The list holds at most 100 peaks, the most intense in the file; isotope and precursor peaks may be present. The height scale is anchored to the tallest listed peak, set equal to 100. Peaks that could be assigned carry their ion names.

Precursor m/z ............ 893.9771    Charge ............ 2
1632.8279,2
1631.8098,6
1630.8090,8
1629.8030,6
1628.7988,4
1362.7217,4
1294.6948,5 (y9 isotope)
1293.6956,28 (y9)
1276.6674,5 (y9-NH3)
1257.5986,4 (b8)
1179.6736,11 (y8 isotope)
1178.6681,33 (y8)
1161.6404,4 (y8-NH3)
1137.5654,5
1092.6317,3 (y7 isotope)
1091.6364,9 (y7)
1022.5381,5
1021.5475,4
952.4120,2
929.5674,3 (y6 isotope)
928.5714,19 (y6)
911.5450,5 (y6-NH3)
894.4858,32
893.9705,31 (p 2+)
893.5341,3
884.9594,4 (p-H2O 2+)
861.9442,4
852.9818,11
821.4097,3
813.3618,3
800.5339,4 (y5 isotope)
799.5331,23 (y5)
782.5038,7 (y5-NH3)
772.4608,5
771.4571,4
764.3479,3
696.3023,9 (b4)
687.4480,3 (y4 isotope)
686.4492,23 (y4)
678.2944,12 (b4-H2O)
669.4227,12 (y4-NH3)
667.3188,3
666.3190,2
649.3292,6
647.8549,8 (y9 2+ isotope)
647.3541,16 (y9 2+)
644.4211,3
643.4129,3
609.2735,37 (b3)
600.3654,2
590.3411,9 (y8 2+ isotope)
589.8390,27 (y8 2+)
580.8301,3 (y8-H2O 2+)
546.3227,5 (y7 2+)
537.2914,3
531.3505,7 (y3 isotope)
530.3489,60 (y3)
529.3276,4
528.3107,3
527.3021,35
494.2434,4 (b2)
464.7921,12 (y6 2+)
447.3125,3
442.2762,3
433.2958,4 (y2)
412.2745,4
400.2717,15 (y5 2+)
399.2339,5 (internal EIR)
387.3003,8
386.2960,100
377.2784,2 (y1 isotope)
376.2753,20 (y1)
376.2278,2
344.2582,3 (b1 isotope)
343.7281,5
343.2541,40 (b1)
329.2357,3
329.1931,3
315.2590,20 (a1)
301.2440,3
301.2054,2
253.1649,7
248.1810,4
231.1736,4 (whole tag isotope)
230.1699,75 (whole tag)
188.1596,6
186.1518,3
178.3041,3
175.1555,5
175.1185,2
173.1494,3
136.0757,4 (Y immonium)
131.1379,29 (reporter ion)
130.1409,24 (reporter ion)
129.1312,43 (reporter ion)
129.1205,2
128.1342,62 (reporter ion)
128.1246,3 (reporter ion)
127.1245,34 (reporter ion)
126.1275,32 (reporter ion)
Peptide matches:
#1 [+229.1629]-LC[+47.9847]DSYEIRPGK[+229.1629] (0.90)
Theoretical neutral mass: 1785.9337 Da
Bonds covered: 10 of 10
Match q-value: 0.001
Order not shown by the fragments: none

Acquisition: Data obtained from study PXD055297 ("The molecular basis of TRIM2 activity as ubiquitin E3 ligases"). The study covers Homo sapiens and Mus musculus. Experimental condition: method: TMT isobaric labelling, high pH reversed-phase fractionation, nanoLC-MS/MS DDA; fraction: fraction 11. Digested with trypsin. MS2 fragmentation method: HCD.